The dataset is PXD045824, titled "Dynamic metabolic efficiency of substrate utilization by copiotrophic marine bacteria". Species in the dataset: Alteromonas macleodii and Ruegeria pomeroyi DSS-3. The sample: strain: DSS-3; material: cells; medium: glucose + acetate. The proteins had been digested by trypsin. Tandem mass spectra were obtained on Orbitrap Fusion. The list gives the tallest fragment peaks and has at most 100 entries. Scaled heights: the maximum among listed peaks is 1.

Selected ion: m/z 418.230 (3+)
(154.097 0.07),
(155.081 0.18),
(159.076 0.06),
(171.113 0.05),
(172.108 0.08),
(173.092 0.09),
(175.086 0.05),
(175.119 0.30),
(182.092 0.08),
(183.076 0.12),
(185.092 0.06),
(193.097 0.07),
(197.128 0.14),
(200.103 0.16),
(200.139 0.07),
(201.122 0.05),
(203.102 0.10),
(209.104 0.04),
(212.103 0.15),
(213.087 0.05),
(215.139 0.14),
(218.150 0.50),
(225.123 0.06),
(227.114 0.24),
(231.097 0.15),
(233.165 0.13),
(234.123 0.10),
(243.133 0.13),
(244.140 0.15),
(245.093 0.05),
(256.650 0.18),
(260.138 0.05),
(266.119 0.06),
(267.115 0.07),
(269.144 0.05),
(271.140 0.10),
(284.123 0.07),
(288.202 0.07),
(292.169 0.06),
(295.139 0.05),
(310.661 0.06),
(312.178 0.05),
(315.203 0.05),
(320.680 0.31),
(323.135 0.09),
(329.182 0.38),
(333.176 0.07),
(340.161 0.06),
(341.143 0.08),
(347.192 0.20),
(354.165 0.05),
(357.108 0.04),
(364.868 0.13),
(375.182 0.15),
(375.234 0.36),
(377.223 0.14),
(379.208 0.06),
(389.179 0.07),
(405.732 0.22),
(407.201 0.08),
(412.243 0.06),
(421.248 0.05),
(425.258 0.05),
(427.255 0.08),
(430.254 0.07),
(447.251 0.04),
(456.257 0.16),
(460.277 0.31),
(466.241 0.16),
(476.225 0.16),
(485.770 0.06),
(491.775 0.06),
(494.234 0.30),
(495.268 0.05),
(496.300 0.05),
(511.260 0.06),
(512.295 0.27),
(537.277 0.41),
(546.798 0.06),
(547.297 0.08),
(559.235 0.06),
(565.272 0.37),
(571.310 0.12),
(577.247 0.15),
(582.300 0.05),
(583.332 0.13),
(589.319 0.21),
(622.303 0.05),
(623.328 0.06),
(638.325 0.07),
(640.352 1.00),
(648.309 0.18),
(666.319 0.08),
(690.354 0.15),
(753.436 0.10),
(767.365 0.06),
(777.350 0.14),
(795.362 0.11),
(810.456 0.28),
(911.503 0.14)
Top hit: AAQATGIGAHSIR
Estimated probability: 0.98
Modified residues: none; Monoisotopic mass: 1251.6684 Da; Backbone bonds with an ion: 10 of 12; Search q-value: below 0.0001; Observed mass: 1251.668 Da; Residues whose order the peaks leave open: A1-Q3
Peak identities: 175.119 y1 | 288.202 y2 | 375.234 y3 | 512.295 y4 | 256.650 y4^2+ | 583.332 y5 | 292.169 y5^2+ | 640.352 y6 | 320.680 y6^2+ | 753.436 y7 | 377.223 y7^2+ | 810.456 y8 | 405.732 y8^2+ | 911.503 y9 | 456.257 y9^2+ | 491.775 y10^2+ | 271.140 b3 | 495.268 y4-NH3 | 623.328 y6-NH3 | 447.251 y9-H2O^2+ | 546.798 y11-H2O^2+ | 329.182 internal TGIG | 379.208 internal IGAH